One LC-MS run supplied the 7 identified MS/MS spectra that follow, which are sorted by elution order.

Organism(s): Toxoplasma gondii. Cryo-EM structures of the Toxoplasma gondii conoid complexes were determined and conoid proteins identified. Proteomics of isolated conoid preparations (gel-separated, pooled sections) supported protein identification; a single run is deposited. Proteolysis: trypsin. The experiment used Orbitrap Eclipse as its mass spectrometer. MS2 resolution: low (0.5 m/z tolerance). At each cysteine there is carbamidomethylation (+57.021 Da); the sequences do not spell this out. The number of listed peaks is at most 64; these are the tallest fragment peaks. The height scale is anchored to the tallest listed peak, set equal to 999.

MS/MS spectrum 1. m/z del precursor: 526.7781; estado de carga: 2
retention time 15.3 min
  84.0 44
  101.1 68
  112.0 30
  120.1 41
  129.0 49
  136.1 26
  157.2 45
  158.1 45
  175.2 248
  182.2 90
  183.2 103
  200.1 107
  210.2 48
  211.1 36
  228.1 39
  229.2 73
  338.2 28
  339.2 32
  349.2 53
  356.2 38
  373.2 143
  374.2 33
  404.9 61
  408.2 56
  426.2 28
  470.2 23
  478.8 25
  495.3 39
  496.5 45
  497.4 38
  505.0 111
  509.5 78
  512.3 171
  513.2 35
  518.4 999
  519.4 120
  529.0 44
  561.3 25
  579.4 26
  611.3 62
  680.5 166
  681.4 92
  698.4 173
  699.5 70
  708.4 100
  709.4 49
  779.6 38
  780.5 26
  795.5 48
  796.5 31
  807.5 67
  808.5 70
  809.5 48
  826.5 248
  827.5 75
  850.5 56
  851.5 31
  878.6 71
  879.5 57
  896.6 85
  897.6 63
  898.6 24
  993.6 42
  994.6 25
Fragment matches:
  175.2 y1
  579.4 y5
  680.5 y6
  795.5 y7
  896.6 y8
  373.2 b3
  561.3 b5
  708.4 b6
  807.5 b7
  157.2 y1-H2O
  158.1 y1-NH3
  229.2 y2-NH3
  356.2 b3-NH3
  850.5 a8
  120.1 imm F
  374.2 b3 isotope
  681.4 y6 isotope
  709.4 b6 isotope
  796.5 y7 isotope
Likeliest peptide: RTDTSFVAR [secure, 99%]
PTMs: none; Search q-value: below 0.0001; Precursor neutral mass: 1051.542 Da; Order not shown by the fragments: none

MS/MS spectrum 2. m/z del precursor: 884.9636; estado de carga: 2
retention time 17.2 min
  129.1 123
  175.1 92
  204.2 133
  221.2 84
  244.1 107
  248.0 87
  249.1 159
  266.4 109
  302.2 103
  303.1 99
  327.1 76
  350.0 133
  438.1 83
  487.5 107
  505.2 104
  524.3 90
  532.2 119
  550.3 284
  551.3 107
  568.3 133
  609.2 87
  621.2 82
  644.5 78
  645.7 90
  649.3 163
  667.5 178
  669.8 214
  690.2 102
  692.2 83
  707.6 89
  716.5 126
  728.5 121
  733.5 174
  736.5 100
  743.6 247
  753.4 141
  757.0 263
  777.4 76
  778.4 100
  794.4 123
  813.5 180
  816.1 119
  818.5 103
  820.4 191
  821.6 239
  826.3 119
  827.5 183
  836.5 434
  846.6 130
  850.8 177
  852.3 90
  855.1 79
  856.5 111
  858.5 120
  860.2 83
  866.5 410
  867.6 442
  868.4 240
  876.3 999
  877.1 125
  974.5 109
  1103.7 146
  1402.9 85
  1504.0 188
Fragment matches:
  204.2 y2
  733.5 y7
  846.6 y8
  1103.7 y10
  1402.9 y13
  438.1 b4
  129.1 y1-H2O
  716.5 y7-NH3
  249.1 b2-NH3
  550.3 b5-NH3
  649.3 b6-NH3
  777.4 b7-H2O
  778.4 b7-NH3
  876.3 prec-H2O^2+
  551.3 b5-NH3 isotope
Likeliest peptide: QHTAEVEKLSQSQVGK [secure, 99%]
PTMs: none; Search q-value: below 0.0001; Precursor neutral mass: 1767.913 Da; Order not shown by the fragments: Q1-T3, E5-V6, E7-K8, S10-V14, G15-K16

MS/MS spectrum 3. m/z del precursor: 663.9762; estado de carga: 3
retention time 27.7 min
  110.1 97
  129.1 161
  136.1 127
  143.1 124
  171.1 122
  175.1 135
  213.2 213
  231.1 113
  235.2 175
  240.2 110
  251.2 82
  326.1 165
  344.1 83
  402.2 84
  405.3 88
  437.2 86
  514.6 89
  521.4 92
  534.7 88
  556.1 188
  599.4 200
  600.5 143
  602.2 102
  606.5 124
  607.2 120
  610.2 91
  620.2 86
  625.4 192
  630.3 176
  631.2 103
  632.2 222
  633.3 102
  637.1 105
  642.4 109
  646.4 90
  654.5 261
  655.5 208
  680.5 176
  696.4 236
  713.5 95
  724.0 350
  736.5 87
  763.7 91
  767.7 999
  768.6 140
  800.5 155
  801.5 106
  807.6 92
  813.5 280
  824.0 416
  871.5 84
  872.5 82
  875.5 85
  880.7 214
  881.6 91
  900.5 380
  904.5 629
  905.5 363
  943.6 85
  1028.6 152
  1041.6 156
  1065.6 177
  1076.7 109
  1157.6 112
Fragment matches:
  175.1 y1
  736.5 y7
  807.6 y8
  904.5 y9
  1041.6 y10
  521.4 y10^2+
  637.1 y12^2+
  680.5 y13^2+
  724.0 y14^2+
  767.7 y15^2+
  824.0 y16^2+
  880.7 y17^2+
  231.1 b2
  344.1 b3
  213.2 b2-H2O
  326.1 b3-H2O
  534.7 b10-H2O^2+
  110.1 imm H
  905.5 y9 isotope
Likeliest peptide: ETLLSSSCAHPASACTAAR [secure, 99%]
PTMs: only the fixed ones; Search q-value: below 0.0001; Precursor neutral mass: 1988.907 Da; Order not shown by the fragments: E1-T2, C8-A9, S13-A18

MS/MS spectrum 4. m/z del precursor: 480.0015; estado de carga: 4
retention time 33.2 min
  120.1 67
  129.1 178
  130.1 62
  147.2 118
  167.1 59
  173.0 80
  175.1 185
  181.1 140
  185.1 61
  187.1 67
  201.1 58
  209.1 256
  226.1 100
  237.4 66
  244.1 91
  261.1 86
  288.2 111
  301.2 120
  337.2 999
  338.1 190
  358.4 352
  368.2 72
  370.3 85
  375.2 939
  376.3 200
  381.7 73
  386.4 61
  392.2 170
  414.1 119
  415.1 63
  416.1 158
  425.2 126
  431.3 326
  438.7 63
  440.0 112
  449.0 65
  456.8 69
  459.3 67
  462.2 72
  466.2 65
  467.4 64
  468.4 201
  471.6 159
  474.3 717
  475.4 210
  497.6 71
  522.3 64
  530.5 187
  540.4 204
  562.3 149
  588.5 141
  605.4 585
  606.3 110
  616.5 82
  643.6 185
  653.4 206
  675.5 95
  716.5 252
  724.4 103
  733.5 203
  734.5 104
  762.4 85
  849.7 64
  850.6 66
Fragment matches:
  175.1 y1
  562.3 y4
  675.5 y5
  762.4 y6
  381.7 y6^2+
  425.2 y7^2+
  226.1 b2
  540.4 b6
  653.4 b7
  724.4 b8
  209.1 b2-NH3
  466.2 b5-NH3
  522.3 b6-H2O
Likeliest peptide: KPGTVGLAEGASSSLSYHR [secure, 99%]
PTMs: none; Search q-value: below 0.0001; Precursor neutral mass: 1915.977 Da; Order not shown by the fragments: K1-P2, G3-G6, E9-S12, S16-H18

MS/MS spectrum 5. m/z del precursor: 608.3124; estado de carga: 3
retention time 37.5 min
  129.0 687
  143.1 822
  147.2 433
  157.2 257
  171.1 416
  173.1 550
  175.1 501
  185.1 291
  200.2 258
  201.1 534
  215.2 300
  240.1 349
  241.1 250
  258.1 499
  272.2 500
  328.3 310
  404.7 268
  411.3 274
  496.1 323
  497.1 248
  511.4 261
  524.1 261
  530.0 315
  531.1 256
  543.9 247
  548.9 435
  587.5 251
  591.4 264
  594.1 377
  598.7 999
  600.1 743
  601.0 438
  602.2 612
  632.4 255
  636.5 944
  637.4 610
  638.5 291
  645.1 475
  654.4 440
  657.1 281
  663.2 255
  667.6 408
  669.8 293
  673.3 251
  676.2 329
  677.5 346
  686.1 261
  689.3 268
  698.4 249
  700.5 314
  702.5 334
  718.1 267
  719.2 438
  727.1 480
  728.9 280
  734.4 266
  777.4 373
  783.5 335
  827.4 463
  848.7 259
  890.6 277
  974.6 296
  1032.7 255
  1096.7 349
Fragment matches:
  175.1 y1
  411.3 y3
  636.5 y5
  548.9 y9^2+
  598.7 y10^2+
  727.1 y12^2+
  783.5 y13^2+
  827.4 y14^2+
  171.1 b2
  258.1 b3
  594.1 b11^2+
  157.2 y1-H2O
  240.1 b3-H2O
  143.1 a2
Likeliest peptide: GLSLEQVGQQM(+15.99)PQHVR [secure, 99%]
PTMs: oxidation on M11; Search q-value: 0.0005; Precursor neutral mass: 1821.915 Da; Order not shown by the fragments: G1-L2, E5-Q6, G8-M11, P12-Q13, H14-V15

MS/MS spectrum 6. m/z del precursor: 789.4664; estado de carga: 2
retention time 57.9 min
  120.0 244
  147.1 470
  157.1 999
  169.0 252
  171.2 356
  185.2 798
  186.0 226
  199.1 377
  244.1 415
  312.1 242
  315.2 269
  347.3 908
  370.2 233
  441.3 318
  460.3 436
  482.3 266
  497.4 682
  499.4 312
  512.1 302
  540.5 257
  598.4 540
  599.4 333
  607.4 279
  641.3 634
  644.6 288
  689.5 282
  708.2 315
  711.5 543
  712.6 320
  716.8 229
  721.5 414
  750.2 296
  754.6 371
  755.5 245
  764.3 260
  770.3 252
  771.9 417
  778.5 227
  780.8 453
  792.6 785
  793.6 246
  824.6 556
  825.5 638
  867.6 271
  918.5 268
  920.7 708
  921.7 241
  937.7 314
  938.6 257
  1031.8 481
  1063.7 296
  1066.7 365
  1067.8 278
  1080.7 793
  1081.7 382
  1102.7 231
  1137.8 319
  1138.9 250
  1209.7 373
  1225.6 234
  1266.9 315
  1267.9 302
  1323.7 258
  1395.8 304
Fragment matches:
  147.1 y1
  497.4 y4
  598.4 y5
  711.5 y6
  824.6 y7
  937.7 y8
  1066.7 y9
  1137.8 y10
  1266.9 y11
  199.1 b2
  312.1 b3
  441.3 b4
  641.3 b6
  754.6 b7
  867.6 b8
  1063.7 b10-H2O
  171.2 a2
  780.8 prec-H2O^2+
  712.6 y6 isotope
  1067.8 y9 isotope
  1138.9 y10 isotope
  1267.9 y11 isotope
Likeliest peptide: TPIEAEIIITPPRK [secure, 99%]
PTMs: none; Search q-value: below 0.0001; Precursor neutral mass: 1576.918 Da; Order not shown by the fragments: T1-P2, P11-R13

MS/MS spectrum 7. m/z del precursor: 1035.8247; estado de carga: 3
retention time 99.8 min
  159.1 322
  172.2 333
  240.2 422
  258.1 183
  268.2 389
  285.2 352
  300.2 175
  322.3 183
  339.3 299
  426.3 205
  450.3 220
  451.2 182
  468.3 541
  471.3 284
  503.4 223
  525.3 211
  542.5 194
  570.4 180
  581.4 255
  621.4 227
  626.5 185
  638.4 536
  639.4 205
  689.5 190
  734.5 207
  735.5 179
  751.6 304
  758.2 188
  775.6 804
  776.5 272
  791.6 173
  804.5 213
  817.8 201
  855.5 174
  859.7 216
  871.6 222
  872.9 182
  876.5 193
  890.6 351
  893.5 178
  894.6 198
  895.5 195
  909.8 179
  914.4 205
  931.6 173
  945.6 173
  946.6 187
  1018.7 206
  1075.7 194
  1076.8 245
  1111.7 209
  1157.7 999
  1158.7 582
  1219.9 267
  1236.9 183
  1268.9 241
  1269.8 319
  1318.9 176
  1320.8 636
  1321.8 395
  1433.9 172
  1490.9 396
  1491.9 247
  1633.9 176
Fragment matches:
  503.4 y4
  689.5 y5
  945.6 y7
  1633.9 y12
  890.6 y13^2+
  1111.7 y18^2+
  1268.9 y21^2+
  172.2 b2
  285.2 b3
  471.3 b4
  570.4 b5
  268.2 b3-NH3
  542.5 a5
  817.8 y6 or y12^2+
  159.1 imm W
Likeliest peptide: GNLWVVNTAGEIAM(+15.99)WDEEEQQWDLKK [probable, 90%]
PTMs: oxidation on M14; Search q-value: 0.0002; Precursor neutral mass: 3104.452 Da; Order not shown by the fragments: G1-N2, V6-T8, A9-A13, W15-E19, D23-K26